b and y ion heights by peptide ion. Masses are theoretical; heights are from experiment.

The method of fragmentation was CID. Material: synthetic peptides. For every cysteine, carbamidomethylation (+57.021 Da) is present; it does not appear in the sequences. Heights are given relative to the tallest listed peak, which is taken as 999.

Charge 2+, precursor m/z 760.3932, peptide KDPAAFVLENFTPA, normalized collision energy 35
1333.679 = 999 [b12]
715.869 = 360 [b13^2]
729.393 = 330 [b7]
667.343 = 210 [b12^2]
630.325 = 160 [b6]
791.393 = 130 [y7]
483.256 = 100 [b5]
890.462 = 100 [y8]
842.477 = 90 [b8]
1037.530 = 90 [y9]
1232.631 = 90 [b11]
971.520 = 80 [b9]
678.309 = 60 [y6]
1276.657 = 60 [y12]
616.819 = 50 [b11^2]
288.155 = 40 [y3]
412.219 = 30 [b4]
1108.567 = 30 [y10]
244.129 = 20 [b2]
549.267 = 20 [y5]
1085.563 = 20 [b10]
486.263 = 10 [b9^2]
543.285 = 10 [b10^2]

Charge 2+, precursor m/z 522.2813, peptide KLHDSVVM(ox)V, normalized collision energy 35
463.742 = 999 [b8^2]
779.441 = 280 [b7]
265.122 = 170 [y2]
680.373 = 100 [b6]
364.190 = 80 [y3]
494.272 = 70 [b4]
379.245 = 60 [b3]
550.291 = 30 [y5]
665.317 = 30 [y6]
802.376 = 30 [y7]
242.186 = 20 [b2]
390.224 = 20 [b7^2]
581.304 = 10 [b5]
926.476 = 10 [b8]

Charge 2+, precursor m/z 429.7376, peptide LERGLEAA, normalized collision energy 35
385.214 = 999 [b7^2]
616.341 = 410 [y6]
698.383 = 250 [b6]
243.134 = 220 [b2]
161.092 = 110 [y2]
349.695 = 80 [b6^2]
769.420 = 60 [b7]
373.196 = 50 [y7^2]
399.235 = 50 [b3]
308.674 = 40 [y6^2]
745.384 = 40 [y7]
403.219 = 20 [y4]
290.135 = 10 [y3]

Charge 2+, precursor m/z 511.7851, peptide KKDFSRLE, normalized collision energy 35
766.373 = 999 [y6]
447.738 = 919 [y7^2]
894.468 = 529 [y7]
651.346 = 420 [y5]
438.259 = 230 [b7^2]
372.224 = 80 [b3]
504.278 = 80 [y4]
257.197 = 70 [b2]
381.716 = 50 [b6^2]
417.246 = 40 [y3]
762.426 = 30 [b6]
875.510 = 30 [b7]
606.325 = 20 [b5]
261.145 = 10 [y2]

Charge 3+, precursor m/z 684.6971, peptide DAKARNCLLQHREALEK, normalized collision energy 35
953.489 = 999 [b16^2]
888.968 = 410 [b15^2]
832.426 = 189 [b14^2]
882.479 = 126 [y7]
654.336 = 116 [b11^2]
796.907 = 116 [b13^2]
656.347 = 95 [b6]
869.462 = 95 [y14^2]
745.420 = 63 [y6]
460.277 = 53 [y4]
833.944 = 53 [y13^2]
933.510 = 53 [y15^2]
1010.538 = 53 [y8]
562.315 = 42 [y9^2]
585.806 = 42 [b10^2]
589.319 = 42 [y5]
732.386 = 42 [b12^2]
276.155 = 32 [y2]
441.743 = 32 [y7^2]
521.777 = 32 [b9^2]
542.305 = 32 [b5]
618.857 = 32 [y10^2]
755.893 = 32 [y12^2]
389.239 = 21 [y3]
465.235 = 21 [b8^2]
505.773 = 21 [y8^2]
929.462 = 21 [b8]
1042.546 = 21 [b9]
1123.622 = 21 [y9]
1170.605 = 21 [b10]
386.203 = 11 [b4]

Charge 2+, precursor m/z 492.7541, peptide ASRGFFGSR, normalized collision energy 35
670.331 = 999 [y6]
466.241 = 539 [y4]
810.389 = 438 [b8]
405.698 = 303 [b8^2]
666.336 = 270 [b6]
723.357 = 225 [b7]
413.720 = 213 [y7^2]
613.309 = 213 [y5]
457.236 = 202 [y8^2]
315.178 = 180 [b3]
319.172 = 168 [y3]
519.267 = 146 [b5]
175.119 = 135 [y1]
372.199 = 56 [b4]
262.151 = 45 [y2]
307.158 = 45 [y5^2]
159.076 = 34 [b2]
186.603 = 22 [b4^2]
362.182 = 22 [b7^2]
333.672 = 11 [b6^2]

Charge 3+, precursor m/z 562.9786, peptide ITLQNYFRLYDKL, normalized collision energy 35
736.898 = 999 [y11^2]
787.422 = 450 [y12^2]
680.356 = 220 [y10^2]
616.327 = 80 [y9^2]
778.417 = 60 [b12^2]
215.139 = 50 [b2]
518.782 = 50 [b8^2]
538.287 = 40 [y4]
477.774 = 30 [y7^2]
404.240 = 20 [y6^2]
456.282 = 20 [b4]
714.370 = 20 [b11^2]
260.197 = 10 [y2]
651.371 = 10 [y5]
807.472 = 10 [y6]